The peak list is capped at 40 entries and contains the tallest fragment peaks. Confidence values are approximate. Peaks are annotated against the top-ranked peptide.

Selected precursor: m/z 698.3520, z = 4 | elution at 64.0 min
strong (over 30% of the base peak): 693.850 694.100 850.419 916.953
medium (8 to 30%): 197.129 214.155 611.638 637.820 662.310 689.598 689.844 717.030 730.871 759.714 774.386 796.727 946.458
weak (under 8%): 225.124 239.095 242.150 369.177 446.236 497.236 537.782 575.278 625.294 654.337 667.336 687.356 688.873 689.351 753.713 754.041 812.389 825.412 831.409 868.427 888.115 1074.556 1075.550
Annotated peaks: y4 = 446.236 | y5 = 575.278 | y6 = 662.310 | y9 = 946.458 | y10 = 1074.556 | y10²⁺ = 537.782 | y12²⁺ = 637.820 | y13²⁺ = 687.356 | y14²⁺ = 730.871 | y15²⁺ = 774.386 | y17²⁺ = 868.427 | y18²⁺ = 916.953 | y18³⁺ = 611.638 | y19³⁺ = 654.337 | y21³⁺ = 717.030 | y22³⁺ = 759.714 | y24³⁺ = 831.409 | y25³⁺ = 850.419 | y26³⁺ = 888.115 | b2 = 242.150 | b2-NH3 = 225.124 | b4-NH3 = 369.177 | b5-NH3 = 497.236 | b6-NH3 = 625.294 | b8-H2O = 812.389 | a2 = 214.155 | prec-H2O⁴⁺ = 693.850 | prec-NH3⁴⁺ = 694.100
Shortlist:
#1 QLGSQQSTKPSTSSVAEKGNISESSPR, almost certain
Calculated mass: 2789.3791 Da; Intensity explained: 86%; Neutral mass: 2789.379 Da; Residues whose order the peaks leave open: S4-Q5, S7-T8, S11-T12, A16-E17, G19-I21, S24-R27

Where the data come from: The sample is from Drosophila melanogaster. Sample details: strain: S2R+; material: cells; genotype: control knockdown (lacZ dsRNA). Digestion of the proteins employed trypsin. Fragment spectra were generated by HCD and measured on Q Exactive Plus.